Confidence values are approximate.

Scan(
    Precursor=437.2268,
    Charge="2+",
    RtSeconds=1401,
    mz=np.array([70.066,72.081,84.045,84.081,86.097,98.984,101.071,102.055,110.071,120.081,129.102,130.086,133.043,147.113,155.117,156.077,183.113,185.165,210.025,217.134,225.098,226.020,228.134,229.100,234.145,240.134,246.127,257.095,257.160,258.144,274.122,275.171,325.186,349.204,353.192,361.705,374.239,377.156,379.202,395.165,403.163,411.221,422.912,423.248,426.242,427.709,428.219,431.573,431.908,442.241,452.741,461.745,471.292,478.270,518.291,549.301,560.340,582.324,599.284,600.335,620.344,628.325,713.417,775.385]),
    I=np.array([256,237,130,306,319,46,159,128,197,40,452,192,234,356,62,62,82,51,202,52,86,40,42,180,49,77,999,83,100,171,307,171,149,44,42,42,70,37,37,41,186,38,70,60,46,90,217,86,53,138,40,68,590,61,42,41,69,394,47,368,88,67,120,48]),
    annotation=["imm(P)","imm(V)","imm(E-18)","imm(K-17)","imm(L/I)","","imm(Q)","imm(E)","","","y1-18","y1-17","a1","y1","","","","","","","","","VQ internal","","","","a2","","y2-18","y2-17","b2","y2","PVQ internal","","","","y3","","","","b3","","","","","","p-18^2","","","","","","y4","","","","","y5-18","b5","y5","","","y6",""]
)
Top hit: C(cam)LEPVQK
Confidence in the match: near certain
Modifications: carbamidomethylation on C1
Molecular formula: C37H64N10O12S
Monoisotopic mass: 872.4426 Da
Backbone bonds with an ion: 6 of 6
From protein: Zinc finger protein 616 (ZNF616, Q08AN1)
Taxon: Homo sapiens
Order not fixed by the main ion series: none

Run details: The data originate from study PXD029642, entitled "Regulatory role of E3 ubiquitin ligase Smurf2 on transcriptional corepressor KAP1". The sample analysed here came from Homo sapiens. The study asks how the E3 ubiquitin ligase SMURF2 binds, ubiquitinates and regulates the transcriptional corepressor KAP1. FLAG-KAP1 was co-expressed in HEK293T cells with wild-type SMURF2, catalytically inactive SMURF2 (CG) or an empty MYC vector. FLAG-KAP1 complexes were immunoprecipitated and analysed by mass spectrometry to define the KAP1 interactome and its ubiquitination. Experimental condition: strain: HEK293T; material: cells; genotype: FLAG-KAP1 overexpression. The enzyme used for digestion was trypsin. Spectra were recorded on Q Exactive using HCD fragmentation.